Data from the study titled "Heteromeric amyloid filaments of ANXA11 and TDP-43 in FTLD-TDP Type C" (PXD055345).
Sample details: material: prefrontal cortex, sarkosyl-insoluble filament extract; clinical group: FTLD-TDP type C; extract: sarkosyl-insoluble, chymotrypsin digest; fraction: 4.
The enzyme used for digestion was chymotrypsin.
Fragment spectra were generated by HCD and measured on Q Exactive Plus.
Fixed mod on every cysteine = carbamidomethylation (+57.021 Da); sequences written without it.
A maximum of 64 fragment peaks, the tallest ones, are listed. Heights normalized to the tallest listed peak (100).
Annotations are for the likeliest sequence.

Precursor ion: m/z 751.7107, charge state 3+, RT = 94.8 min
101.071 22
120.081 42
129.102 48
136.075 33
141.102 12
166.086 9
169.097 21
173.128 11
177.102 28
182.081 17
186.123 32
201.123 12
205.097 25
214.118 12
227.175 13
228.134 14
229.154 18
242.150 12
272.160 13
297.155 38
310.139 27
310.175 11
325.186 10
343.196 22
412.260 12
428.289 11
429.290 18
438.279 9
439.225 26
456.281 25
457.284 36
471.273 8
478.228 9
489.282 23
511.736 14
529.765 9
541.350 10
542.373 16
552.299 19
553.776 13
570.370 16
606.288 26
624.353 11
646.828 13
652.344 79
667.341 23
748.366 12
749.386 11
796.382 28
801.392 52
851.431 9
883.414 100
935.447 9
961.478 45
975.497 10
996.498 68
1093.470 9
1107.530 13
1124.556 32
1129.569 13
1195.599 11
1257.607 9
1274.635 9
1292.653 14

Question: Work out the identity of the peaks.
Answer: y7 at 883.41; b5 at 652.34; y8 at 996.50; y14²⁺ at 801.39; b8 at 961.48; imm F at 120.08; PAQ internal at 297.16; imm Y at 136.08; a2 at 186.12; y9 at 1124.56; y6 at 796.38; PPD internal at 310.14; y3 at 439.23; PPDPAQ internal at 606.29; b4 at 489.28; y5 at 667.34; imm Q at 101.07; PA internal at 169.10; y1 at 182.08; y11 at 1292.65; y9-NH3 at 1107.53; y11²⁺ at 646.83; y9-H2O²⁺ at 553.78; b10 at 1129.57; QL internal at 242.15; b2 at 214.12; LS internal at 201.12; PA-CO internal at 141.10; y10 at 1195.60; LS-CO internal at 173.13; a5 at 624.35; b3-NH3 at 325.19; PPDPA internal at 478.23; y11-H2O at 1274.64; b9²⁺ at 529.77; b4-H2O at 471.27

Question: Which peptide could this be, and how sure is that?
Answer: NVKFYPPDPAQLSEDITRY - very high, 99%

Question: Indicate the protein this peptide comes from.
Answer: Band 4.1-like protein 3 (EPB41L3, Q9Y2J2), residues 185 to 203.

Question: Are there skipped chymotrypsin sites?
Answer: Yes; the enzyme missed 2, after F4 and L12.